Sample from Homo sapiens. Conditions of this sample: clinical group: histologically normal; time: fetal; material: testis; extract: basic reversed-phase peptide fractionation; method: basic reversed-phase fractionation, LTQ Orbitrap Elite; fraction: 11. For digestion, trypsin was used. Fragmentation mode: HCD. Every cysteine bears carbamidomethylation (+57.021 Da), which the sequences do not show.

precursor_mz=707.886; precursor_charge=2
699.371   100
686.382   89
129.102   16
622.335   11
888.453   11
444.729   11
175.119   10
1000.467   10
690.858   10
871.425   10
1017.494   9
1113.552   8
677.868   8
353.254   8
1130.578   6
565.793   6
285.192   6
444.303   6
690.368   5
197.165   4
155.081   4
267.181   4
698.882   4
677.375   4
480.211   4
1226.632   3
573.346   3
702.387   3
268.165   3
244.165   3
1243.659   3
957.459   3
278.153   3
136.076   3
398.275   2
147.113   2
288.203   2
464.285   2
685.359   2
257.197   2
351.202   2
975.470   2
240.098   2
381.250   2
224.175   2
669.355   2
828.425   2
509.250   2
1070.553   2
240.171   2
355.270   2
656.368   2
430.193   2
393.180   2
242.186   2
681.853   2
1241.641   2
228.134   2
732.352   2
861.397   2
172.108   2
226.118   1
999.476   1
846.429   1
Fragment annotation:
* 175.119 = y1
* 288.203 = y2
* 444.303 = y3
* 573.346 = y4
* 702.387 = y5
* 888.453 = y7
* 444.729 = y7++
* 1017.494 = y8
* 509.250 = y8++
* 1130.578 = y9
* 565.793 = y9++
* 1243.659 = y10
* 622.335 = y10++
* 172.108 = b1
* 285.192 = b2
* 398.275 = b3
* 685.359 = y5-NH3
* 871.425 = y7-NH3
* 999.476 = y8-H2O
* 1000.467 = y8-NH3
* 1113.552 = y9-NH3
* 1226.632 = y10-NH3
* 267.181 = b2-H2O
* 268.165 = b2-NH3
* 381.250 = b3-NH3
* 257.197 = a2
* 698.882 = prec-H2O++
* 699.371 = prec-NH3++
Sequences that fit:
1. (carb)-KLLEGEEERLR (99%)
Mods: carbamylation on the N-terminus
Formula: C59H103N19O21
Monoisotopic mass: 1413.7576 Da
Intensity explained: 55%
Source protein: Prelamin-A/C (LMNA, P02545)
Organism: Homo sapiens
Observed mass: 1413.757 Da